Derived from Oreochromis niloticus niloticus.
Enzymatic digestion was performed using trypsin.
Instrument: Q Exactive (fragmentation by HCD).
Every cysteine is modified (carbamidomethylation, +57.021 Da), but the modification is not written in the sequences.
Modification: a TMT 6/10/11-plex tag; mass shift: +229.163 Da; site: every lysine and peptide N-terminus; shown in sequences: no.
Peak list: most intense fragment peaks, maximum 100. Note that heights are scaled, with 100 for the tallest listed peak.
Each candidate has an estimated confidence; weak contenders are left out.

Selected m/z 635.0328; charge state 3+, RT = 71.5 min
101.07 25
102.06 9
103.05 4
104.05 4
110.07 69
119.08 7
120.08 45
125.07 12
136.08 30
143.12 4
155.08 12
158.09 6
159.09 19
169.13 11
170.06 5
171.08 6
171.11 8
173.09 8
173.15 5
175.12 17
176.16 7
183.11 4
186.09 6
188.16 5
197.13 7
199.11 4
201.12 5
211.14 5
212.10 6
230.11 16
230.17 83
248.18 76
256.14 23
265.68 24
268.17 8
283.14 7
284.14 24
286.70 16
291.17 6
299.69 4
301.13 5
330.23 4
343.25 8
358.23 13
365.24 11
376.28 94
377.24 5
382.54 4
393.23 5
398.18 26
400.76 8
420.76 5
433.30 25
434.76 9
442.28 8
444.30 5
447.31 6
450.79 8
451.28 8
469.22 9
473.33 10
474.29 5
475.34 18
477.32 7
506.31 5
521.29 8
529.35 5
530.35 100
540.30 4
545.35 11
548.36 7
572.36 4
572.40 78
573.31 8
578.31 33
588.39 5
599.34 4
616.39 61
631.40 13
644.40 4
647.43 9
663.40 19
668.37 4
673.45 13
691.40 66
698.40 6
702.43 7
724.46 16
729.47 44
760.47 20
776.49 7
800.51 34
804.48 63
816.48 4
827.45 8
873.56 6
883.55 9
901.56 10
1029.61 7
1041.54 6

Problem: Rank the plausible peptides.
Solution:
#1 QYGIIPWNATPGK, 0.99

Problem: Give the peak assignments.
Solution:
mz,ion
101.07,imm Q
136.08,imm Y
159.09,imm W
230.17,whole tag
265.68,y3²⁺
330.23,a1
358.23,b1
376.28,y1
398.18,internal PWN
433.30,y2
469.22,internal PWNA
521.29,b2
530.35,y3
578.31,b3
631.40,y4
663.40,a4
691.40,b4
702.43,y5
776.49,a5
804.48,b5
816.48,y6
Likely interfering peptide: LTTALATQLSTPVK [z=3] - b2 444.30, y2 475.34, b3 545.35, y3 572.40, b4 616.39, y4 673.45, b5 729.47, y5 760.47, b6 800.51, y6 873.56, b7 901.56, b8 1029.61